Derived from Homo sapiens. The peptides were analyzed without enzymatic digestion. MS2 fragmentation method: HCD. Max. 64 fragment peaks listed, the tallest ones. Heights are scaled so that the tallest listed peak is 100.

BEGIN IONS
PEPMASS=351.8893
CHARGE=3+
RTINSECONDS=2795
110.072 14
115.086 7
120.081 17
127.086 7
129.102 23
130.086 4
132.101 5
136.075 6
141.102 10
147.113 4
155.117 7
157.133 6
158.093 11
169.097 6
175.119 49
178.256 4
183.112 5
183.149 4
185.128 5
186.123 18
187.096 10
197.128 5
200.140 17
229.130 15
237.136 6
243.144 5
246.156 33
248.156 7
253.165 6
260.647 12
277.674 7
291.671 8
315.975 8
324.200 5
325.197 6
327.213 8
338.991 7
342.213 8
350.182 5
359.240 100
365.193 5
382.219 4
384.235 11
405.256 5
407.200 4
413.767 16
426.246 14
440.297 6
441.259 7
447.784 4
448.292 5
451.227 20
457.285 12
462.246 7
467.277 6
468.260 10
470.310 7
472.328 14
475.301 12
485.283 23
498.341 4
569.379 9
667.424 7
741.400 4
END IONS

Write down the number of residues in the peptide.
9 residues.

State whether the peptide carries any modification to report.
None to report.

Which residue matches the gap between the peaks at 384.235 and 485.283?
Peak-to-peak difference 101.048; matches threonine (T), residue mass 101.048.

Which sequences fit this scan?
RVQTPLLRA (99%)

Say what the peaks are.
120.081 -> b(2)-NH3²⁺; 229.130 -> y(2)-NH3; 243.144 -> b(4)²⁺; 246.156 -> y(2); 291.671 -> b(5)²⁺; 342.213 -> y(3)-NH3; 359.240 -> y(3); 384.235 -> b(3); 457.285 -> a(4); 467.277 -> b(4)-H2O; 468.260 -> b(4)-NH3; 472.328 -> y(4); 485.283 -> b(4); 569.379 -> y(5)

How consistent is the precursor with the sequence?
Referenced to the computed m/z of 351.8891, the error is +0.6 ppm.